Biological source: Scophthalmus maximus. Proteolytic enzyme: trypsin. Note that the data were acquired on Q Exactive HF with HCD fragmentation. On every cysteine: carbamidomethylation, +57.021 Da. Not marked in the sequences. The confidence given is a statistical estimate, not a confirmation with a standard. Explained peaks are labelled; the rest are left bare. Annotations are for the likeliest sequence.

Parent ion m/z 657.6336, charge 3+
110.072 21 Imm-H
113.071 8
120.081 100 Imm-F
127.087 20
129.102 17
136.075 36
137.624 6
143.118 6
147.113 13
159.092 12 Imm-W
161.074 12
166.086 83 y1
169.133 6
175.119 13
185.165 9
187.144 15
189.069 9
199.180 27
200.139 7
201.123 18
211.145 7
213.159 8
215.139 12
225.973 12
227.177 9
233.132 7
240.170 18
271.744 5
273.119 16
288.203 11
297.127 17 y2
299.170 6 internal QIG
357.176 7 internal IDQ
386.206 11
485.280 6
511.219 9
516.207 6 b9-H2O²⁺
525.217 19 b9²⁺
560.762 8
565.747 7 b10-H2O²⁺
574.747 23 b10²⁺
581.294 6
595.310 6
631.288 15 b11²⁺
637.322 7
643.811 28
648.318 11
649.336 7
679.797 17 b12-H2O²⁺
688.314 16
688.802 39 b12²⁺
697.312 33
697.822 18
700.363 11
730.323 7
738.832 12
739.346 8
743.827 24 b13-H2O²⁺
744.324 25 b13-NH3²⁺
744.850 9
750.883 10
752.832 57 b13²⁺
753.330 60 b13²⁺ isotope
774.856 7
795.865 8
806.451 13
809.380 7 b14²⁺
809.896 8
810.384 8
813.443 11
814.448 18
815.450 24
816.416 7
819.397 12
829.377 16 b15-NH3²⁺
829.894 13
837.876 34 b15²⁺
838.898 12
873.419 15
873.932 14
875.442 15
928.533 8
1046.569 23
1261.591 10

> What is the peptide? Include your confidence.
EGSSHNWNHVIDQIGMF
Conf.: 99%

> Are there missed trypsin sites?
No.

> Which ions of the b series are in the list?
b9, b10, b11, b12, b13, b14 and b15.

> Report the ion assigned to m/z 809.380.
m/z 809.380 is due to b14²⁺, that is, the first 14 residues (EGSSHNWNHVIDQI), charge 2+.